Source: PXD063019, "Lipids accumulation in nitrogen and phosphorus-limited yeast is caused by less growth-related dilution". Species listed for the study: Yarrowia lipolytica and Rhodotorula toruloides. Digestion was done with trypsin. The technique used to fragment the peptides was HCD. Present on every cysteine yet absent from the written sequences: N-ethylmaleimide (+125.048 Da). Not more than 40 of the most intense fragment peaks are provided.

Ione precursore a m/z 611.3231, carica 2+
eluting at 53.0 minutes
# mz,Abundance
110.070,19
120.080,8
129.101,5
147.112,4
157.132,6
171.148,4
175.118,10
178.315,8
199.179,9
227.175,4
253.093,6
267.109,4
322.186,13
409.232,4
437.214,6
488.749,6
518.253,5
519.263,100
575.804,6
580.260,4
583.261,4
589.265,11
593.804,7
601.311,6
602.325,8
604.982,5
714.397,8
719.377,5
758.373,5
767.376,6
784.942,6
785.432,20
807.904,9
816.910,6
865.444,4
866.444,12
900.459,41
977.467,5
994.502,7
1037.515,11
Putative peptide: ALHDALCVVR
Estimated confidence: weak
Next best: ALHDAICVVR (very weak)
Ion assignments for the leading candidate: 110.070 imm(H) | 157.132 a2 | 175.118 y1 | 253.093 internal HD | 322.186 b3 | 437.214 b4 | 519.263 y8²⁺ | 575.804 y9²⁺ | 601.311 y4 | 714.397 y5 | 785.432 y6 | 900.459 y7 | 1037.515 y8